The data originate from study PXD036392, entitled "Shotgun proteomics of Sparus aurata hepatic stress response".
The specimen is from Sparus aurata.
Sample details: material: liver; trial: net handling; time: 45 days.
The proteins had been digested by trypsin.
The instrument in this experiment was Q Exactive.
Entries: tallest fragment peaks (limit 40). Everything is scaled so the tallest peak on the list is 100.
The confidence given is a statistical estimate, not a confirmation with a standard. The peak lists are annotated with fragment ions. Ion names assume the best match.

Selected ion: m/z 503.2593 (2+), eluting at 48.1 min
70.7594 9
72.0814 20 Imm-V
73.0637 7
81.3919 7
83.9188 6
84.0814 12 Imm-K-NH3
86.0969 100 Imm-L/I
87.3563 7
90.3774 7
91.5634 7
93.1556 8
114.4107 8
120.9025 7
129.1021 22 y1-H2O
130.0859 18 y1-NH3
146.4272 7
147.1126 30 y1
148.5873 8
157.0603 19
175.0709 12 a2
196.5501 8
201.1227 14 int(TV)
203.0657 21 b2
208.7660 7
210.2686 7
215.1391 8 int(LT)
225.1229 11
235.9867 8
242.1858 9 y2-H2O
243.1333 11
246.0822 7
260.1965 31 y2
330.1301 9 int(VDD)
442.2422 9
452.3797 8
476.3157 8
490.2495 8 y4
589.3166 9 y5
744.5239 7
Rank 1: SDLTVDDIK
Match probability: 0.99
Could also be: none close
Chemical formula: C42H72N10O18 | Calculated mass: 1004.5026 Da | Precursor error: +1.4 ppm | Explained intensity: 62% | Cleavages seen: 5 of 8 | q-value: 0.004 | From protein: Glucose-6-phosphate 1-dehydrogenase (G6PD, A0A671XWC8) | Residues: 98-106 | Protein's organism: Sparus aurata | Precursor neutral mass: 1004.504 Da | Residues whose order the peaks leave open: S1-D2, L3-T4